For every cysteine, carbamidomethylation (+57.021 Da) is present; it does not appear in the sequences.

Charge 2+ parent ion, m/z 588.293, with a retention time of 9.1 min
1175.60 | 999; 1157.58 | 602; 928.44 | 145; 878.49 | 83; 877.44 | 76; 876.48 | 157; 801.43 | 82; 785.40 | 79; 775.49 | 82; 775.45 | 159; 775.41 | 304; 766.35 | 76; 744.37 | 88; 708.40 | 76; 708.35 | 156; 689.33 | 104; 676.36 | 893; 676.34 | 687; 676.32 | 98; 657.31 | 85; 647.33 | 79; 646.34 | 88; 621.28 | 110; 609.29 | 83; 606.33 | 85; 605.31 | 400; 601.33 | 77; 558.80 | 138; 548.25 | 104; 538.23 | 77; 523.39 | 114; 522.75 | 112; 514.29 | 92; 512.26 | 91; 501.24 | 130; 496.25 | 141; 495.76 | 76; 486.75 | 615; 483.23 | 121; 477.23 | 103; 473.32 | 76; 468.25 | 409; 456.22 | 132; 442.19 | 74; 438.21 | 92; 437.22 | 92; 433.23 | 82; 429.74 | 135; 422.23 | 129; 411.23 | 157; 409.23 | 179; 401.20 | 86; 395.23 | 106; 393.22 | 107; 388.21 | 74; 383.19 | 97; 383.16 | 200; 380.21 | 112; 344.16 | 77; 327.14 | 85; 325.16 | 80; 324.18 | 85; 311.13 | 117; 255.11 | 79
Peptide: GGANTVAHGYTK
Chance of being right: 0.99
Calculated mass: 1174.5731 Da; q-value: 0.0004; Termini: one end was not made by the enzyme; Stretches of unproven order: G1-A3, T11-K12
Fragment ions:
1175.60 | 999 [?]; 1157.58 | 602 [?]; 928.44 | 145 [b10]; 878.49 | 83 [?]; 877.44 | 76 [?]; 876.48 | 157 [y8]; 801.43 | 82 [?]; 785.40 | 79 [?]; 775.49 | 82 [?]; 775.45 | 159 [?]; 775.41 | 304 [y7]; 766.35 | 76 [?]; 744.37 | 88 [?]; 708.40 | 76 [?]; 708.35 | 156 [b8]; 689.33 | 104 [?]; 676.36 | 893 [?]; 676.34 | 687 [y6]; 676.32 | 98 [?]; 657.31 | 85 [?]; 647.33 | 79 [?]; 646.34 | 88 [?]; 621.28 | 110 [?]; 609.29 | 83 [?]; 606.33 | 85 [?]; 605.31 | 400 [y5]; 601.33 | 77 [?]; 558.80 | 138 [?]; 548.25 | 104 [?]; 538.23 | 77 [?]; 523.39 | 114 [?]; 522.75 | 112 [y10-NH3++]; 514.29 | 92 [?]; 512.26 | 91 [?]; 501.24 | 130 [?]; 496.25 | 141 [?]; 495.76 | 76 [y9++]; 486.75 | 615 [y9-H2O++]; 483.23 | 121 [b6-NH3]; 477.23 | 103 [?]; 473.32 | 76 [?]; 468.25 | 409 [y4]; 456.22 | 132 [?]; 442.19 | 74 [?]; 438.21 | 92 [?]; 437.22 | 92 [?]; 433.23 | 82 [?]; 429.74 | 135 [?]; 422.23 | 129 [?]; 411.23 | 157 [y3]; 409.23 | 179 [?]; 401.20 | 86 [?]; 395.23 | 106 [?]; 393.22 | 107 [y3-H2O]; 388.21 | 74 [y7++]; 383.19 | 97 [b9++]; 383.16 | 200 [b5-H2O]; 380.21 | 112 [?]; 344.16 | 77 [internal GANT]; 327.14 | 85 [?]; 325.16 | 80 [?]; 324.18 | 85 [?]; 311.13 | 117 [?]; 255.11 | 79 [?]

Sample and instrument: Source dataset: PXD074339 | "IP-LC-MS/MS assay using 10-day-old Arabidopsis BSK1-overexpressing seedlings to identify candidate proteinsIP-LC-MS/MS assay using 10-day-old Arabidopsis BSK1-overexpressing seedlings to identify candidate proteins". This sample is of Arabidopsis thaliana origin. Digestion of the proteins employed trypsin. Which instrument and fragmentation? timsTOF Pro and CID.